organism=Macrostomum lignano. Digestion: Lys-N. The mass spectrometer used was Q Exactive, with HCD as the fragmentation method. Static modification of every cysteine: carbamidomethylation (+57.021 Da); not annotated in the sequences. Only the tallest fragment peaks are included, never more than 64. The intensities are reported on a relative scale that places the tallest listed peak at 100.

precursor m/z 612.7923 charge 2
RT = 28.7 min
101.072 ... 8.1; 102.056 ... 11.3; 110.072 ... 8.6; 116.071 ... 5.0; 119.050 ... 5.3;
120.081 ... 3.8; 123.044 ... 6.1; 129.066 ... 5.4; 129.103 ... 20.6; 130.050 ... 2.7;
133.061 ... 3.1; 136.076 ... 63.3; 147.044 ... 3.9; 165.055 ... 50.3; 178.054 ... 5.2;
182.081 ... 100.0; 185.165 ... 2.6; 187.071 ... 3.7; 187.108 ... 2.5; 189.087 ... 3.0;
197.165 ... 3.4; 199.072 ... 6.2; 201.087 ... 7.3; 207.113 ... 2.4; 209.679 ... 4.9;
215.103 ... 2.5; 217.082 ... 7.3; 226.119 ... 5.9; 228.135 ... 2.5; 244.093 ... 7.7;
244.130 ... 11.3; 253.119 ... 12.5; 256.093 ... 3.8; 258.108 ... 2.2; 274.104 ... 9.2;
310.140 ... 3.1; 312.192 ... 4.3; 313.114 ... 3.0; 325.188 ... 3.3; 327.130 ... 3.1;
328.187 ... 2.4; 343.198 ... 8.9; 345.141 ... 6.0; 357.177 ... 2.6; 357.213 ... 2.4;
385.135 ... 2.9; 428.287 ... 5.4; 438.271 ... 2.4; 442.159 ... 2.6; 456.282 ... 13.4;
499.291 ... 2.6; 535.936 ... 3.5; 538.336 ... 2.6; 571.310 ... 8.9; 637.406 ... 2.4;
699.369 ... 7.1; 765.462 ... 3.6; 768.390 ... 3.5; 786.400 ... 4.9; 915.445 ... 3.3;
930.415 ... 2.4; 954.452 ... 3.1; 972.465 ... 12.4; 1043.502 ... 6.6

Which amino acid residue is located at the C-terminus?
Tyrosine, symbol Y.

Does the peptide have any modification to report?
None to report.

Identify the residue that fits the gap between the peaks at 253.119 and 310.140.
Gap 57.021: glycine (G), residue mass 57.021.

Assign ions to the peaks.
imm(Q) at 101.072; imm(E) at 102.056; GA internal at 129.066; imm(Y) at 136.076; y1+ at 182.081; EG internal at 187.071; DV-CO internal at 187.108; SE-CO internal at 189.087; SE-H2O internal at 199.072; DV internal at 215.103; SE internal at 217.082; b2-H2O+ at 226.119; DQ internal at 244.093; b2+ at 244.130; y2+ at 253.119; SEG-H2O internal at 256.093; EGA internal at 258.108; SEG internal at 274.104; y3+ at 310.140; b3-H2O+ at 325.188; QSE-H2O internal at 327.130; DVI internal at 328.187; b3+ at 343.198; QSE internal at 345.141; IDQ internal at 357.177; a4+ at 428.287; b4-H2O+ at 438.271; b4+ at 456.282; b5+ at 571.310; b6+ at 699.369; b7-H2O+ at 768.390; b7+ at 786.400; b8+ at 915.445; b9-H2O+ at 954.452; b9+ at 972.465; b10+ at 1043.502

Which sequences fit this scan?
1. KDVIDQSEGAY [almost certain]

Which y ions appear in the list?
y1, y2 and y3.

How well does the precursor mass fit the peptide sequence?
The expected m/z is 612.7908, making the error +2.5 ppm.

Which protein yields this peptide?
14-3-3 domain-containing protein (BOX15_Mlig010039g1, A0A267DBP9), residues 149 to 159; number of other genes with the same peptide: 2.

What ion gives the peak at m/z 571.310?
m/z 571.310: b5+, the first 5 residues (KDVID), charge 1+.